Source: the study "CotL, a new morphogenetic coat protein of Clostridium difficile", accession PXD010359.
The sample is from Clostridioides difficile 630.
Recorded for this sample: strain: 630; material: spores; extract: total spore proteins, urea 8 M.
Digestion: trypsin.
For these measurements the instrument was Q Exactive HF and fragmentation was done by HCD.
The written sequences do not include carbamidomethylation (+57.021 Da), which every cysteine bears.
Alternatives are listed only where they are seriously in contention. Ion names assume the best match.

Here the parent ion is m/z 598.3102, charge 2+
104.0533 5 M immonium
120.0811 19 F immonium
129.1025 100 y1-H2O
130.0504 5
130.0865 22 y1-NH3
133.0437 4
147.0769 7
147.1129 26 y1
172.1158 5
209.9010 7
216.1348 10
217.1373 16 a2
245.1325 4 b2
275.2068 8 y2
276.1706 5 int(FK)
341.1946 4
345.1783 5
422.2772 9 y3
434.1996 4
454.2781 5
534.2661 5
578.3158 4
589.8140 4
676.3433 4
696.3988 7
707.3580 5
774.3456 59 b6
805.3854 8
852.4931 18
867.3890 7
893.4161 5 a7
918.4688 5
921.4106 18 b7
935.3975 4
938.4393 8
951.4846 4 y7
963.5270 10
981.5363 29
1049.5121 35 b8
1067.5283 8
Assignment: MLEREDFKK [98%]
PTMs: none
Error: -0.7 ppm
Organism: Clostridioides difficile
Observed mass: 1194.606 Da